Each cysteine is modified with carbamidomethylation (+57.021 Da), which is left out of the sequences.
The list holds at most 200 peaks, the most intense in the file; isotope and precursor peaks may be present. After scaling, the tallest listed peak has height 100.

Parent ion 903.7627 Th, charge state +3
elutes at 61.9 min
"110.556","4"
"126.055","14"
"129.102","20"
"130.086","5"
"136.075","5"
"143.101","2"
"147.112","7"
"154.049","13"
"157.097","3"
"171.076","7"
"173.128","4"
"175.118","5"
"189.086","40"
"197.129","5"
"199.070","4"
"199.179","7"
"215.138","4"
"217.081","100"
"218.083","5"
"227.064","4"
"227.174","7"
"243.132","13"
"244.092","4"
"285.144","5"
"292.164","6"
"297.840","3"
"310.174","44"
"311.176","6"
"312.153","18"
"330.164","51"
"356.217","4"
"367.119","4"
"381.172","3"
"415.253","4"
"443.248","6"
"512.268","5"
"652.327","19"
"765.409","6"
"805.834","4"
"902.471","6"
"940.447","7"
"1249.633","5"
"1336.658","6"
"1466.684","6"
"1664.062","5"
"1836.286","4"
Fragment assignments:
147.112 → y1 +K
310.174 → y2 +Y
652.327 → y6
765.409 → y7 +L
217.081 → b2 +SE
330.164 → b3 +I
443.248 → b4 +L
129.102 → y1-H2O
130.086 → y1-NH3
292.164 → y2-H2O
199.070 → b2-H2O
312.153 → b3-H2O
189.086 → a2
415.253 → a4
199.179 → IL-CO internal
215.138 → EI-CO internal
227.174 → IL internal
243.132 → EI internal
244.092 → QD internal
356.217 → EIL internal
136.075 → immonium Y
218.083 → b2 M+1
311.176 → y2 M+1
Peptide call: SEILESLQDGTAESPYSHLGGIDYK
Match confidence: probable, 90%
Modifications: none
Chemical formula: C118H181N29O44
Error: -5.7 ppm
Share of listed intensity explained: 76%
Backbone bonds with an ion: 7 of 24
Protein match: Ras-related protein Rab-40A-like (RAB40AL, P0C0E4)
Neutral mass: 2708.266 Da
Residues the ladder does not order: S1-E2, E5-H18, G20-D23

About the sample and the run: The material is from Homo sapiens. Cleaved with trypsin. Fragmentation: HCD.